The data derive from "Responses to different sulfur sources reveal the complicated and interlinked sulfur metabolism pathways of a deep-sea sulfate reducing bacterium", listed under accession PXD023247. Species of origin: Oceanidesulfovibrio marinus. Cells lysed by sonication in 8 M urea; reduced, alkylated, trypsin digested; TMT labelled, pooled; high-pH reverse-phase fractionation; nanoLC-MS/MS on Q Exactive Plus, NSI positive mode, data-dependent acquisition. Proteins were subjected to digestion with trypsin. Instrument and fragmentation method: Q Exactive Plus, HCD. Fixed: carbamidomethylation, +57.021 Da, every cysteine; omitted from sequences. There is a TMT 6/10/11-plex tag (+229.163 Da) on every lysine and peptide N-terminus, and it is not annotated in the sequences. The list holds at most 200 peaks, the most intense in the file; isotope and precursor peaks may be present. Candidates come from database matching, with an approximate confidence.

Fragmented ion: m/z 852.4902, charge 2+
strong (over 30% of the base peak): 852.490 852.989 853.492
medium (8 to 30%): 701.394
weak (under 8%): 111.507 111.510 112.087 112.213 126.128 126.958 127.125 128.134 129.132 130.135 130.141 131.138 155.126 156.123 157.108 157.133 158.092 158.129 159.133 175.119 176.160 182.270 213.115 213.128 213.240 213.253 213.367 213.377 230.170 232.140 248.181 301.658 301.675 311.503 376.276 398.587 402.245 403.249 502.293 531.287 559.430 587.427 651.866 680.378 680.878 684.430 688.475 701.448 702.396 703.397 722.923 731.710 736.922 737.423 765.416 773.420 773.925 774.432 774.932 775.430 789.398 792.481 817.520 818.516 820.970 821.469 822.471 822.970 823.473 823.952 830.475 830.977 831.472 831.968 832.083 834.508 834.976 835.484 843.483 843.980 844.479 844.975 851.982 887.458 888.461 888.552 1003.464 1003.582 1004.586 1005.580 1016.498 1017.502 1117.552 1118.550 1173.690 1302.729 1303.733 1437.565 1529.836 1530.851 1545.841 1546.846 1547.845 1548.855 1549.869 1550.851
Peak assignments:
| m/z | ion |
|---|---|
| 112.09 | immonium R-NH3 |
| 126.13 | reporter ion |
| 127.13 | reporter ion |
| 128.13 | reporter ion |
| 129.13 | reporter ion |
| 130.14 | reporter ion |
| 130.14 | reporter ion |
| 131.14 | reporter ion |
| 157.11 | y1-H2O |
| 158.09 | y1-NH3 |
| 175.12 | y1 |
| 230.17 | cleaved tag |
| 232.14 | y2 |
| 402.25 | y4 |
| 403.25 | y4 13C |
| 531.29 | y5 |
| 559.43 | a1 |
| 587.43 | b1 |
| 651.87 | b8++ |
| 680.38 | b9++ |
| 680.88 | b9++ 13C |
| 688.48 | b2 |
| 701.39 | y7 |
| 702.40 | y7 13C |
| 703.40 | y7 13C2 |
| 736.92 | b10++ |
| 737.42 | b10++ 13C |
| 817.52 | b3 |
| 818.52 | b3 13C |
| 843.48 | precursor-H2O++ |
| 843.98 | precursor-NH3++ |
| 844.48 | precursor-NH3++ 13C |
| 844.98 | precursor-NH3++ 13C2 |
| 852.49 | precursor++ |
| 852.99 | precursor++ 13C |
| 853.49 | precursor++ 13C2 |
| 887.46 | y9 |
| 888.46 | y9 13C |
| 888.55 | b4 |
| 1003.58 | b5 |
| 1004.59 | b5 13C |
| 1005.58 | b5 13C2 |
| 1016.50 | y10 |
| 1017.50 | y10 13C |
| 1117.55 | y11 |
| 1118.55 | y11 13C |
| 1173.69 | b7 |
| 1302.73 | b8 |
| 1303.73 | b8 13C |
Ranking:
#1 KTEADGLEGLGR, probability 99%
Elemental formula: C67[13C]8H128N18[15N]2O24
Mass error: +2.3 ppm
Bonds covered: 10 of 11
Measured neutral mass: 1702.966 Da